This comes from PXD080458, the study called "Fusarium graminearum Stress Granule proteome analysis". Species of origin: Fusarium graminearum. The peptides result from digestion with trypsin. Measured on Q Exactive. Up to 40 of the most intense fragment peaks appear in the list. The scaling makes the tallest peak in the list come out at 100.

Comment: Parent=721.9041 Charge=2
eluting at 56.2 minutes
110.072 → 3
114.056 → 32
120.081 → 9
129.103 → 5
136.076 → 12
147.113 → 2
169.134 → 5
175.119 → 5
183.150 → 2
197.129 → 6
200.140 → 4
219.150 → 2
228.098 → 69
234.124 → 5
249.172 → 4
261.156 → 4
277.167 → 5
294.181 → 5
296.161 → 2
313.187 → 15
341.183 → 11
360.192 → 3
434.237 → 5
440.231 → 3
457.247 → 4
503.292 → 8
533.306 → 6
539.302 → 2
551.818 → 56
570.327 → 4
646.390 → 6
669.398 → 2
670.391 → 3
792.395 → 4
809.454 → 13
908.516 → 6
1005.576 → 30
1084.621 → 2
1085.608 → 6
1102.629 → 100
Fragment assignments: {"b1": 114.056, "imm. Y": 136.076, "int. PV-CO": 169.134, "y1": 175.119, "int. PV": 197.129, "b2": 228.098, "int. PPV": 294.181, "a3": 313.187, "b3": 341.183, "int. PVY": 360.192, "y4": 434.237, "int. PPVY": 457.247, "y9^2": 503.292, "y5": 533.306, "y10^2": 551.818, "int. PPVYI": 570.327, "y6": 646.390, "int. PPVYIV": 669.398, "y7": 809.454, "y8": 908.516, "y9": 1005.576, "y10-H2O": 1084.621, "y10-NH3": 1085.608, "y10": 1102.629}
First choice: [+42.0106]-ANLPPVYIVSTAR
Reliability: 0.99
Mods: acetylation on the N-terminus
Chemical formula: C66H107N17O19
Theoretical neutral mass: 1441.7929 Da
Precursor error: +0.5 ppm
Bonds covered: 10 of 12
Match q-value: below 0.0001
Protein: Acetyl-CoA acetyltransferase ERG10, cytosolic (ERG10, I1RY81)
Residues: 2-14
Neutral mass: 1441.794 Da